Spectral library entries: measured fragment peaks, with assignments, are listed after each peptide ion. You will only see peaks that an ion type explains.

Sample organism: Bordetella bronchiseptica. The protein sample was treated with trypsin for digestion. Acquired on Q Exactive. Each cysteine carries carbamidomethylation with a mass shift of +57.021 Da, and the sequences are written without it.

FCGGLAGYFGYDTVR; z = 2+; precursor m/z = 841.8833
120.081/100 "immonium F"
133.043/8 "immonium C(cam)"
136.076/24 "immonium Y"
157.133/8 "internal-LA-CO"
175.119/37 "y1"
185.128/12 "internal-LA"
218.059/9 "internal-CG"
228.134/11 "internal-GGL"
275.080/39 "internal-CGG"
280.111/9 "a2"
308.106/19 "b2"
375.235/31 "y3"
388.163/10 "internal-CGGL"
422.149/11 "b4"
710.346/17 "y6"
857.413/22 "y7"
1020.477/11 "y8"
1077.499/46 "y9"
1148.536/41 "y10"
1375.665/27 "y13"
Chance of being right: 99%

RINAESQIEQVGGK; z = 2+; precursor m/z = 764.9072
101.071/25 "immonium Q"
102.055/8 "immonium E"
129.103/53 "y1-H2O"
130.087/21 "y1-NH3"
147.113/33 "y1"
186.125/14 "y2-H2O"
201.087/8 "internal-AE"
204.135/48 "y2"
240.099/6 "internal-EQ-H2O"
258.109/10 "internal-EQ"
261.157/100 "y3"
360.224/34 "y4"
471.257/9 "y5-NH3"
488.281/9 "y5"
584.316/19 "b5"
617.325/9 "y6"
671.347/8 "b6"
756.400/6 "precursor-NH3 2+"
799.407/46 "b7"
884.500/17 "a8"
912.492/27 "b8"
1013.538/12 "a9"
1041.533/44 "b9"
1141.592/10 "a10"
1169.591/32 "b10"
1240.669/26 "a11"
1268.665/17 "b11"
1382.701/9 "b13"
Chance of being right: 99%

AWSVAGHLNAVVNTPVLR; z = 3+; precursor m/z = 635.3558
110.072/79 "immonium H"
159.092/80 "immonium W"
171.113/27 "internal-VA"
175.119/92 "y1"
195.087/28 "internal-GH"
230.129/100 "a2"
258.123/88 "b2"
266.124/37 "internal-AGH"
484.325/95 "y4"
585.368/19 "y5"
682.391/24 "y6-NH3"
699.414/97 "y6"
798.486/78 "y7"
823.967/18 "y16 2+"
897.559/24 "y8"
968.581/24 "y9"
1007.514/29 "b10"
1082.629/54 "y10"
1195.711/25 "y11"
Chance of being right: 99%

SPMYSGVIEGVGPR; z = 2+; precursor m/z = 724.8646
102.055/13 "immonium E"
104.053/100 "immonium M"
112.087/13 "immonium R-NH3"
136.076/39 "immonium Y"
157.097/67 "a2"
158.092/11 "y1-NH3"
175.119/38 "y1"
185.092/48 "b2"
185.165/18 "internal-VI-CO"
201.105/13 "internal-PM-CO"
213.159/17 "internal-VI"
229.100/16 "internal-PM"
298.122/20 "b3-H2O"
312.167/18 "y3-NH3"
316.133/33 "b3"
329.192/13 "y3"
485.284/23 "y5"
614.326/15 "y6"
727.413/33 "y7"
883.502/37 "y9"
970.533/84 "y10"
1133.600/41 "y11"
Chance of being right: 99%